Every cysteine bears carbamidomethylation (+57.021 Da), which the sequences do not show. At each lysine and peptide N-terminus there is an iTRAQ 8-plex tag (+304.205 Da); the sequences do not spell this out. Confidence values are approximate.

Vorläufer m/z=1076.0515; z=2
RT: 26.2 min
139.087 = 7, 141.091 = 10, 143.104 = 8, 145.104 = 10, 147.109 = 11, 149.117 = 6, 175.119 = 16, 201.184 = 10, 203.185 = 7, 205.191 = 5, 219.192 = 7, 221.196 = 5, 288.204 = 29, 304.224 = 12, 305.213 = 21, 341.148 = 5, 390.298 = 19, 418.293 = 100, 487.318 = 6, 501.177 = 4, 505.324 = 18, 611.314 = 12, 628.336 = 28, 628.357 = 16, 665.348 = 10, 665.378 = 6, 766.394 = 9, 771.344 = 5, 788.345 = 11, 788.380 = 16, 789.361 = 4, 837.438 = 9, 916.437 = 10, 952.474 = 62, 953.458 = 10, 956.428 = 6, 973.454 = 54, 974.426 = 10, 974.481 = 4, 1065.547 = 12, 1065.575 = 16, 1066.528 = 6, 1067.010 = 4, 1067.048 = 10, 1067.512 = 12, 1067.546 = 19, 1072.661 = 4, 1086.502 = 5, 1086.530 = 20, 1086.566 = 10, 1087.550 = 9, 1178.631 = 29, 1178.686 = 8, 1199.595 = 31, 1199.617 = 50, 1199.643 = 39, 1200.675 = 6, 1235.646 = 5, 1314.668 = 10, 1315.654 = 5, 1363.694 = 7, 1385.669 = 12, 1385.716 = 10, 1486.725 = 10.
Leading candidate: ISCTADIIGQCPNELR (confidence 99%)
Calculated monoisotopic mass: 2150.0767 Da; Precursor mass error: +5.5 ppm; Explained intensity: 65%; Bonds covered: 13 of 15; Protein: Thaumatin-like protein (Ahy_A05g024607, A0A445D6U0); Location: 143-158; Species: Arachis hypogaea
Labelled peaks: 175.12 -> y1 | 288.20 -> y2 | 305.21 -> tag ion | 390.30 -> a1 | 418.29 -> b1 | 487.32 -> b2-H2O | 505.32 -> b2 | 611.31 -> y5-NH3 | 628.34 -> y5 | 665.35 -> b3 | 766.39 -> b4 | 771.34 -> y6-NH3 | 788.38 -> y6 | 837.44 -> b5 | 916.44 -> y7 | 952.47 -> b6 | 956.43 -> y8-NH3 | 973.45 -> y8 | 1065.55 -> b7 | 1067.05 -> p-H2O(2+) | 1067.55 -> p-NH3(2+) | 1086.53 -> y9 | 1178.63 -> b8 | 1199.62 -> y10 | 1235.65 -> b9 | 1314.67 -> y11 | 1363.69 -> b10 | 1385.67 -> y12 | 1486.73 -> y13

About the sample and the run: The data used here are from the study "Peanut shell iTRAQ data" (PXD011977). Derived from Arachis hypogaea. Experimental condition: run type: fraction series; material: shell; extract: high-pH reversed-phase peptide fraction; itraq channels: mixed treatment conditions. For digestion, trypsin was used. Acquired on TripleTOF 5600.